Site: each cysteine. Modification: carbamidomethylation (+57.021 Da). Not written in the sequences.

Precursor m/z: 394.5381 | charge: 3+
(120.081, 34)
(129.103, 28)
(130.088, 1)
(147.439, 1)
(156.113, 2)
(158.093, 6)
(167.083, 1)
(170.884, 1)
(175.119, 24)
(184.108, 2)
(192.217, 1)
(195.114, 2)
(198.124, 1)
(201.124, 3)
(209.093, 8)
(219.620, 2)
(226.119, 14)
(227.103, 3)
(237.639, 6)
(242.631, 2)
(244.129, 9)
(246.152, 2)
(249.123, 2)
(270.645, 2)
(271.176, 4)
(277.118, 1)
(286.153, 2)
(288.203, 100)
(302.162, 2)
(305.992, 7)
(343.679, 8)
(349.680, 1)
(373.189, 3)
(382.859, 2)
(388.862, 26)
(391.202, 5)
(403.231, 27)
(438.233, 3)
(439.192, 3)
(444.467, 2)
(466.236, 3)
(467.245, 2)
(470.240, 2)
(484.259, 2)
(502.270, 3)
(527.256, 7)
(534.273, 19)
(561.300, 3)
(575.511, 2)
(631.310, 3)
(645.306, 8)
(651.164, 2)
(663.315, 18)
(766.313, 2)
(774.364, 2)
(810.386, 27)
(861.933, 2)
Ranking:
  KDKFEMDLR [0.99]
Modified residues: none
Molecular formula: C51H84N14O16S
Matched intensity: 75%
Cleavages seen: 8 of 8
Source protein: Plasmalemma vesicle-associated protein (PLVAP, Q9BX97)
Residues the ladder does not order: none
Ions assigned:
(120.081, 34) imm. F
(129.103, 28) unassigned
(130.088, 1) unassigned
(147.439, 1) unassigned
(156.113, 2) unassigned
(158.093, 6) y1-NH3
(167.083, 1) unassigned
(170.884, 1) unassigned
(175.119, 24) y1
(184.108, 2) unassigned
(192.217, 1) unassigned
(195.114, 2) unassigned
(198.124, 1) unassigned
(201.124, 3) unassigned
(209.093, 8) unassigned
(219.620, 2) unassigned
(226.119, 14) b2-H2O
(227.103, 3) b2-NH3
(237.639, 6) unassigned
(242.631, 2) unassigned
(244.129, 9) b2
(246.152, 2) unassigned
(249.123, 2) internal FE-CO
(270.645, 2) unassigned
(271.176, 4) y2-NH3
(277.118, 1) internal FE
(286.153, 2) unassigned
(288.203, 100) y2
(302.162, 2) unassigned
(305.992, 7) unassigned
(343.679, 8) unassigned
(349.680, 1) unassigned
(373.189, 3) unassigned
(382.859, 2) unassigned
(388.862, 26) precursor-NH3+++
(391.202, 5) internal DKF
(403.231, 27) y3
(438.233, 3) unassigned
(439.192, 3) b7-NH3++
(444.467, 2) unassigned
(466.236, 3) unassigned
(467.245, 2) unassigned
(470.240, 2) unassigned
(484.259, 2) unassigned
(502.270, 3) b4-NH3
(527.256, 7) y8++
(534.273, 19) y4
(561.300, 3) unassigned
(575.511, 2) unassigned
(631.310, 3) b5-NH3
(645.306, 8) y5-H2O
(651.164, 2) unassigned
(663.315, 18) y5
(766.313, 2) unassigned
(774.364, 2) unassigned
(810.386, 27) y6
(861.933, 2) unassigned

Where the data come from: The sample was obtained from Homo sapiens. Spectra were acquired by HCD fragmentation.